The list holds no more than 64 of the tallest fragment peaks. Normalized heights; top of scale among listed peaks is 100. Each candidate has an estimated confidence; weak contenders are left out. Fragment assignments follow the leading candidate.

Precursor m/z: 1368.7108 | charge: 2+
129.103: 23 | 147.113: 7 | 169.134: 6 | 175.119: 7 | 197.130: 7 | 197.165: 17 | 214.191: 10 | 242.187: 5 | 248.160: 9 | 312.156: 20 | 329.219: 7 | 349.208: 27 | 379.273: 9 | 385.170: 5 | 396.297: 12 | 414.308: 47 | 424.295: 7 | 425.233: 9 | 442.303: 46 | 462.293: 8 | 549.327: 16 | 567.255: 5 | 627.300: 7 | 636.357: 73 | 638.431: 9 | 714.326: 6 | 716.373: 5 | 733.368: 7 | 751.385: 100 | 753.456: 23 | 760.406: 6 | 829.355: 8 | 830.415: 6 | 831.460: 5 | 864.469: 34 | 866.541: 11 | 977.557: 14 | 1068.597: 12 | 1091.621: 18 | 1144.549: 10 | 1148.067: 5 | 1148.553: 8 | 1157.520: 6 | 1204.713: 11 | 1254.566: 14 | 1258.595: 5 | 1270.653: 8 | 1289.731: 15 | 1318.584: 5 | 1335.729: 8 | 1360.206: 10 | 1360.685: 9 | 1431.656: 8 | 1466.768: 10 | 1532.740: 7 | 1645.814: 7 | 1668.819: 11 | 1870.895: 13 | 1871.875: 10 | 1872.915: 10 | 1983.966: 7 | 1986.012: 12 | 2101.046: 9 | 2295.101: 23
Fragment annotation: 147.113 is y1, 248.160 is y2, 349.208 is y3, 462.293 is y4, 549.327 is y5, 636.357 is y6, 751.385 is y7, 864.469 is y8, 977.557 is y9, 1335.729 is y12, 1466.768 is y13, 1668.819 is y15, 1870.895 is y17, 1983.966 is y18, 2295.101 is y21, 1148.067 is y21(2+), 242.187 is b2, 329.219 is b3, 442.303 is b4, 638.431 is b6, 753.456 is b7, 866.541 is b8, 1068.597 is b10, 1270.653 is b12, 1532.740 is b14, 1645.814 is b15, 1986.012 is b18, 2101.046 is b19, 129.103 is y1-H2O, 733.368 is y7-H2O, 424.295 is b4-H2O, 214.191 is a2, 414.308 is a4, 1360.206 is p-NH3(2+), 169.134 is PV-CO internal, 197.130 is PV internal, 312.156 is PVD internal, 627.300 is PVDISD internal
ID: KISIPVDISDSDMMLNIIN[Deamidated]SSITTK
Estimated confidence: high
Mods: deamidation on N19 | Theoretical neutral mass: 2735.3973 Da | Precursor error: +3.6 ppm | Share of listed intensity explained: 74% | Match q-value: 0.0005 | Protein match: T-complex protein 1 subunit gamma (CCT3, P49368) | Protein positions: 139-163 | Neutral mass: 2735.407 Da

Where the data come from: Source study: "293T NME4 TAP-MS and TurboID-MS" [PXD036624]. The sample under study is from Homo sapiens. Conditions of this sample: strain: HEK293T; material: cells; treatment: bait: NME4. The digesting enzyme was trypsin. The instrument was Q Exactive HF, and the fragmentation method was HCD.